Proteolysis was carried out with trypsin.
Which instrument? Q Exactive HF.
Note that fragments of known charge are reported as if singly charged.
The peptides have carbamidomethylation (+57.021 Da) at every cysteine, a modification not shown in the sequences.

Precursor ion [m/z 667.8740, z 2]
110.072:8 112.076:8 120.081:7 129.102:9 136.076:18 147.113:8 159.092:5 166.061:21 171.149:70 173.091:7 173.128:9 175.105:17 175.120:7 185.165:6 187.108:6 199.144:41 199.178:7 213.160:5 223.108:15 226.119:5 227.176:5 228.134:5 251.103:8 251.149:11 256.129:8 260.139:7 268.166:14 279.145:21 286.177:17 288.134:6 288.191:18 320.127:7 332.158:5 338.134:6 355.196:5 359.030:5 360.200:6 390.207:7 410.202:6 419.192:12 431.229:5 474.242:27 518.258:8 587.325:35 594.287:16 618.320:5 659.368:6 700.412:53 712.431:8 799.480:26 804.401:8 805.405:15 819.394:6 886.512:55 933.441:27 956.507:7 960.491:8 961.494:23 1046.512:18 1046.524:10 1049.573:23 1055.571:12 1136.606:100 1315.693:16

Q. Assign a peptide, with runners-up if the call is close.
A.
* VVSYSVLLNQGR, secure

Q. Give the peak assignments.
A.
Y immonium: 136.076
a2: 171.149
y1: 175.120
internal-VL-CO: 185.165
internal-VS: 187.108
b2: 199.144
internal-VL: 213.160
internal-SY-CO: 223.108
internal-LL: 227.176
internal-LN: 228.134
internal-SY: 251.103
b3-H2O: 268.166
b3: 286.177
internal-SYS-H2O: 320.127
internal-SYS: 338.134
y3: 360.200
b4-H2O: 431.229
y4: 474.242
b5-H2O: 518.258
y5: 587.325
parent-NH3^2+: 659.368
y6: 700.412
y7: 799.480
y8: 886.512
y9: 1049.573
y10: 1136.606